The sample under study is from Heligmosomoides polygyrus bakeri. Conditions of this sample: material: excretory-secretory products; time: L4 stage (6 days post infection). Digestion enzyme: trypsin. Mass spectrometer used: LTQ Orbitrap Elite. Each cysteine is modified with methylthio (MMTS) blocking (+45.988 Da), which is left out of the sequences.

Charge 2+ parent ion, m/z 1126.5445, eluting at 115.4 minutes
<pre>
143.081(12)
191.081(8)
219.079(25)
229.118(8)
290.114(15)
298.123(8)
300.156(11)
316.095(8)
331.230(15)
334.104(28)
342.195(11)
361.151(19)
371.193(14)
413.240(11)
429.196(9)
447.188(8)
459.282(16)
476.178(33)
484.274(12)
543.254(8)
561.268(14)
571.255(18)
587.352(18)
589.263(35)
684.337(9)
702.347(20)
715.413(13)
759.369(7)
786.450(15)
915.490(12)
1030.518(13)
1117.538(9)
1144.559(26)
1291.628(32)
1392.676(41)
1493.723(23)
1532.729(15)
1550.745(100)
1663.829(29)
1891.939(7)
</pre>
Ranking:
#1 AAW(+31.99)DLLGTTFNDEAQQQLAK (confidence 90%)
Modifications: dioxidation on W3 | Molecular formula: C98H150N26O35 | Calculated mass: 2251.0757 Da | Precursor error: -0.6 ppm | Share of listed intensity explained: 79% | Cleavages seen: 14 of 19
Peak annotations:
<pre>
143.081(12) b2
191.081(8) ?
219.079(25) ?
229.118(8) internal-DL
290.114(15) internal-AW(+31.99)
298.123(8) ?
300.156(11) ?
316.095(8) ?
331.230(15) ?
334.104(28) internal-W(+31.99)D
342.195(11) ?
361.151(19) b3
371.193(14) ?
413.240(11) ?
429.196(9) ?
447.188(8) internal-W(+31.99)DL
459.282(16) ?
476.178(33) b4
484.274(12) ?
543.254(8) ?
561.268(14) a5
571.255(18) b5-H2O
587.352(18) y5
589.263(35) b5
684.337(9) b6-H2O
702.347(20) b6
715.413(13) y6
759.369(7) b7
786.450(15) y7
915.490(12) y8
1030.518(13) y9
1117.538(9) precursor-H2O²⁺
1144.559(26) y10
1291.628(32) y11
1392.676(41) y12
1493.723(23) y13
1532.729(15) y14-H2O
1550.745(100) y14
1663.829(29) y15
1891.939(7) y17
</pre>